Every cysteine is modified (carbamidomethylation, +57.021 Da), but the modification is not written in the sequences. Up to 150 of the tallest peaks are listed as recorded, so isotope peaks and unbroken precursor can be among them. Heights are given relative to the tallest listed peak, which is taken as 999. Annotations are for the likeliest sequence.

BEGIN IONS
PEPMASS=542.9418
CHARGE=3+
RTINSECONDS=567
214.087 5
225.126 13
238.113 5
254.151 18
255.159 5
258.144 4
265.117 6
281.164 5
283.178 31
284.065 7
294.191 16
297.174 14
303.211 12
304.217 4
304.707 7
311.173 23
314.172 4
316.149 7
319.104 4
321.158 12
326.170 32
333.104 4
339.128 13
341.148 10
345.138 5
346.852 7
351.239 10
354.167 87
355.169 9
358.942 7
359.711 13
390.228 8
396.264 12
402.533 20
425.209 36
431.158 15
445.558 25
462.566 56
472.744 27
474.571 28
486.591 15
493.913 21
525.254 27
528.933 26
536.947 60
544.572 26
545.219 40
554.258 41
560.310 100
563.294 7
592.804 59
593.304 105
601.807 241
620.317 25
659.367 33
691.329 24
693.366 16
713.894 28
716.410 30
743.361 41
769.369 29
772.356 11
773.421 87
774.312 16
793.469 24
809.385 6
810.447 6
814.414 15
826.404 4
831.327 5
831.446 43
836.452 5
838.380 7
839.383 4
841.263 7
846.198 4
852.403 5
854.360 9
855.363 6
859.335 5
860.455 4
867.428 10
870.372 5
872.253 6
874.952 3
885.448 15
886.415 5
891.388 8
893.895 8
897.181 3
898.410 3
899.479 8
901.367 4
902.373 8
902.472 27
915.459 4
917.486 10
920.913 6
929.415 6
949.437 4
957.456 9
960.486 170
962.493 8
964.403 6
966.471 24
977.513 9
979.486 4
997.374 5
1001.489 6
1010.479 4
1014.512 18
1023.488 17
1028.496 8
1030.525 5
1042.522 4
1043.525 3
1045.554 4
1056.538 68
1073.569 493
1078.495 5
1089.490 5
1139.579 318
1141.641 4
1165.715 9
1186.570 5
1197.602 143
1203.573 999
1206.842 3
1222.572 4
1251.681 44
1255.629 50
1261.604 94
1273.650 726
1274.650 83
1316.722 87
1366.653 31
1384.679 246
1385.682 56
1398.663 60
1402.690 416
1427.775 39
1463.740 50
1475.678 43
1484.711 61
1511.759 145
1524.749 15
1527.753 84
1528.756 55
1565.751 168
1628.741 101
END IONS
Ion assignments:
y4^2	294.19
y5	716.41
y6	831.45
y7	960.49
y8	1073.57
y9^2	601.81
y10	1273.65
y11	1402.69
b2	225.13
b3	354.17
b4	425.21
y6-17	814.41
y8-17	1056.54
y9-18^2	592.80
y9-17^2	593.30
y10-18	1255.63
y11-18	1384.68
a3	326.17
prec-18^3	536.95
internal LEA	314.17
b3 13C	355.17
y10 13C	1274.65
y11-18 13C	1385.68
Plausible peptides:
1. (-18.01)-ELEAELEDERKQR [75%]

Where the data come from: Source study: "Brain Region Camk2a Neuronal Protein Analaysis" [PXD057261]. Species sampled: Mus musculus. Experimental condition: extract: BONCAT-labelled protein enrichment (DBCO beads). The enzyme used for digestion was trypsin. Measurements were performed with timsTOF Pro as the instrument.